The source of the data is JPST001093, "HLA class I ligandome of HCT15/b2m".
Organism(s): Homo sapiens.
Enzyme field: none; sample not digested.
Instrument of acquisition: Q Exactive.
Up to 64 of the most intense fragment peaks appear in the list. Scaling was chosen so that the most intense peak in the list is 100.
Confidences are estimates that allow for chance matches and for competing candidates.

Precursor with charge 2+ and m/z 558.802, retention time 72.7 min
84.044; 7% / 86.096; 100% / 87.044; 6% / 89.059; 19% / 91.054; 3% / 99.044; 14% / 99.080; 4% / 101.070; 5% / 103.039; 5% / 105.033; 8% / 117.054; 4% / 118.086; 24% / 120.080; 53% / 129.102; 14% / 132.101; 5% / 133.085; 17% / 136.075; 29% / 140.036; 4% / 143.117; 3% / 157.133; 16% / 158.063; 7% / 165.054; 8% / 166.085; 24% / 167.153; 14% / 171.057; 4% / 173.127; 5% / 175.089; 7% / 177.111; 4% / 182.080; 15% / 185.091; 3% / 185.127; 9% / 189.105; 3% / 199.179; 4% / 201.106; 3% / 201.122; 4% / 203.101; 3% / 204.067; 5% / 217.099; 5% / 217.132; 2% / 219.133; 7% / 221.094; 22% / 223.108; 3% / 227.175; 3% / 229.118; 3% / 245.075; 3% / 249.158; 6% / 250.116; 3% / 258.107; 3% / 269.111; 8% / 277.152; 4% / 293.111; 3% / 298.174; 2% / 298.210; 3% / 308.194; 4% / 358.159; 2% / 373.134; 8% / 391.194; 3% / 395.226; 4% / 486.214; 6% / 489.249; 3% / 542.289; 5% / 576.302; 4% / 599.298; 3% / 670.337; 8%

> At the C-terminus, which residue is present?
Valine (V).

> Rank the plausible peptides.
ALIDEQILCV
Reliability: 0.99

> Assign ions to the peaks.
84.044 [immonium E-H2O], 86.096 [immonium L/I], 101.070 [immonium Q], 118.086 [y1], 157.133 [a2], 185.127 [b2], 221.094 [y2], 298.210 [b3], 358.159 [internal IDE], 373.134 [internal DEQ], 395.226 [b4-H2O], 486.214 [internal IDEQ], 670.337 [b6]

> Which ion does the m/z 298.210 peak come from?
Peak m/z 298.210 -> b3: the first 3 residues (ALI), charge 1+.

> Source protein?
Serine/threonine-protein phosphatase 6 catalytic subunit (PPP6C, O00743), residues 153 to 162.

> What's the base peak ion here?
The peak at m/z 86.096 comes from immonium L/I, that is, the immonium ion of leucine or isoleucine.